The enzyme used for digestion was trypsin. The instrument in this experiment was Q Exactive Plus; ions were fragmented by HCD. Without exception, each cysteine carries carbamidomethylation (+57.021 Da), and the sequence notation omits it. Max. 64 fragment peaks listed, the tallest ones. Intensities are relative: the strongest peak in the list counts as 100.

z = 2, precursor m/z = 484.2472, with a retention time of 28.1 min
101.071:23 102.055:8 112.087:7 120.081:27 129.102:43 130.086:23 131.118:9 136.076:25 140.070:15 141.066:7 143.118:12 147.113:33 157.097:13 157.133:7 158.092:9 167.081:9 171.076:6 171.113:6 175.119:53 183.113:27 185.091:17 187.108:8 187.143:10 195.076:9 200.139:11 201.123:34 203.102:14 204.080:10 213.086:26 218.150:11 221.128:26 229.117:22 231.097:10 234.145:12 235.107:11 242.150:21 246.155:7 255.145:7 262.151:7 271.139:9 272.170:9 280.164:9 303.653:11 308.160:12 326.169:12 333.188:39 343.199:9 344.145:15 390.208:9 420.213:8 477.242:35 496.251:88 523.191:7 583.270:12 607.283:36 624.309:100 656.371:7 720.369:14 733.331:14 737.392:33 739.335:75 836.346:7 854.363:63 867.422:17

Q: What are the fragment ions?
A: 175.119 (y1 +R), 246.155 (y2 +A), 333.188 (y3 +S), 496.251 (y4 +Y), 624.309 (y5 +Q), 737.392 (y6 +L), 231.097 (b2 +ET), 158.092 (y1-NH3), 607.283 (y5-NH3), 303.653 (y5-H2O++), 720.369 (y6-NH3), 213.086 (b2-H2O), 326.169 (b3-H2O), 102.055 (a1), 203.102 (a2), 343.199 (internal TLQ), 101.071 (imm. Q), 112.087 (imm. R-NH3), 136.076 (imm. Y)

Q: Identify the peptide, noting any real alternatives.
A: ETLQYSAR (very strong)
Probably mixed in: LDDFSQSR [z=2] - 229.117 (b2), 262.151 (y2), 344.145 (b3), 390.208 (y3), 477.242 (y4), 739.335 (y6), 854.363 (y7)